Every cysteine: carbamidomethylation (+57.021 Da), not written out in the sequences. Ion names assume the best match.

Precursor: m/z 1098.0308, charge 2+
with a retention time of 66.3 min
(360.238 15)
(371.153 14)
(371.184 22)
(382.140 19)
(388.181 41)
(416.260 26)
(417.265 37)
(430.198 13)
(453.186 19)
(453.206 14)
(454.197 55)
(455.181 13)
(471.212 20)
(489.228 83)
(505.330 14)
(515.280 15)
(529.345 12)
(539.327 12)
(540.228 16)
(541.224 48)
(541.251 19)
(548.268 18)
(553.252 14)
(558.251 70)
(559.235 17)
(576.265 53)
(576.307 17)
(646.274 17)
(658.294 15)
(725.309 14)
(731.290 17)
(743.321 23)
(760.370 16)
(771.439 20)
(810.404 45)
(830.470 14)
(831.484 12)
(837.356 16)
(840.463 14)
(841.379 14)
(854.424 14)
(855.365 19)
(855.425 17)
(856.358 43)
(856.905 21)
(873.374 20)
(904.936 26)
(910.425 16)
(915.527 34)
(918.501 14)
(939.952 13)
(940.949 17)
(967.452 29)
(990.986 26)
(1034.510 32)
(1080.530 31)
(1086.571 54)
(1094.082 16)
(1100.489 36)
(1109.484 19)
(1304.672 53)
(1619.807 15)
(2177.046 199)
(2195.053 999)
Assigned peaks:
- y4+, 416.260
- y5+ +I, 529.345
- y7+ +NQ, 771.439
- y11+, 1086.571
- y13+ +FA, 1304.672
- y16+ +PSM, 1619.807
- y16++, 810.404
- y19++ +ATS, 939.952
- b4+, 388.181
- b5+ +T, 489.228
- b6+ +S, 576.265
- b11+, 1109.484
- b4-NH3+, 371.153
- b5-H2O+, 471.212
- b6-H2O+, 558.251
- b6-NH3+, 559.235
- b8-NH3+, 743.321
- b9-H2O+, 873.374
- a6+, 548.268
- precursor+, 2195.053
Hits: {"QSTATSPSMFAGNSGNQIGLAR": "probable"}
Modifications: none; Formula: C90H147N29O33S; Precursor error: +1.5 ppm; Matched intensity: 59%; Backbone bonds with an ion: 9 of 21; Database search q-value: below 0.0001; Protein match: Vesicle-associated membrane protein-associated protein scs22 (scs22, Q10484); Order taken from the database: Q1-T3, P7-M9, F10-A11, G12-G15, N16-Q17, G19-R22

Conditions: Sample origin: Schizosaccharomyces pombe 927. Experimental condition: material: mitochondria; extract: anti-cMyc immunoprecipitate. Cleaved with trypsin. The instrument used was timsTOF Pro.